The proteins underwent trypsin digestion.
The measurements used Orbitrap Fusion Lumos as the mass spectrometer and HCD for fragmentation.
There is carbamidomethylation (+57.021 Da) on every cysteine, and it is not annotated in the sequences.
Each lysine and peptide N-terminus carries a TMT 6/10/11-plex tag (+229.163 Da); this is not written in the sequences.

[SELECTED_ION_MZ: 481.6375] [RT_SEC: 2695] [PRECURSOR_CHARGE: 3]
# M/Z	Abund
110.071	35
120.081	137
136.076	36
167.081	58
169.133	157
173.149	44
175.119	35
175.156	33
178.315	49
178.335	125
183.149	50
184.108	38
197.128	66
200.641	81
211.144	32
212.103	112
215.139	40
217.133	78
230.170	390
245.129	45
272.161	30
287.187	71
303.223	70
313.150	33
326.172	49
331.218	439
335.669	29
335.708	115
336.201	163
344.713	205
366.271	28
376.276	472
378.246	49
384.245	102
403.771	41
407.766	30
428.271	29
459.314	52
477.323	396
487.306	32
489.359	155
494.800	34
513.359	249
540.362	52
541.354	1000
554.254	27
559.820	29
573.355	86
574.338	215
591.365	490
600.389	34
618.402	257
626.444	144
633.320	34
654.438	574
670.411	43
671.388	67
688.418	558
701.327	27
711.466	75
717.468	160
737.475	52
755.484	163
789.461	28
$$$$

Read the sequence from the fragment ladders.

The precursor sits at m/z 481.6375 with charge 3+, so the neutral mass is 1441.891 Da.

Here is the y series, read from the C-terminus and starting from water plus a proton (19.018):
y1 376.276: +357.258 = K(+229.16)
y2 477.323: +101.047 = T
y3 591.365: +114.042 = N
y4 688.418: +97.053 = P
y5 789.461: +101.043 = T
From the last y ion to the intact peptide (MH+): 653.44 = residues not identified by this step

b-ion ladder, read starting at the N-terminus, from a single proton (1.007):
b1 331.218: +330.211 = T with the terminal +229.16
b2 428.271: +97.053 = P
b3 541.354: +113.083 = L/I
b4 654.438: +113.084 = L/I
b5 755.484: +101.046 = T

We match the spectrum to TPIITPNTK, calculated mass 1441.891 Da. Caveat: nothing in these steps tells L from I.

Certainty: 0.99
Assigned peaks: internal PI-CO at 183.149 | internal PN-CO at 184.108 | internal IT-H2O at 197.128 | internal PI at 211.144 | internal PN at 212.103 | internal IT at 215.139 | cleaved tag at 230.170 | a1 at 303.223 | internal TPN at 313.150 | b1 at 331.218 | y4-H2O^2 at 335.708 | y4-NH3^2 at 336.201 | y4^2 at 344.713 | y1 at 376.276 | b2 at 428.271 | y2-H2O at 459.314 | y2 at 477.323 | a3 at 513.359 | b3 at 541.354 | y3-H2O at 573.355 | y3-NH3 at 574.338 | y3 at 591.365 | a4 at 626.444 | b4 at 654.438 | y4-H2O at 670.411 | y4-NH3 at 671.388 | y4 at 688.418 | b5-H2O at 737.475 | b5 at 755.484 | y5 at 789.461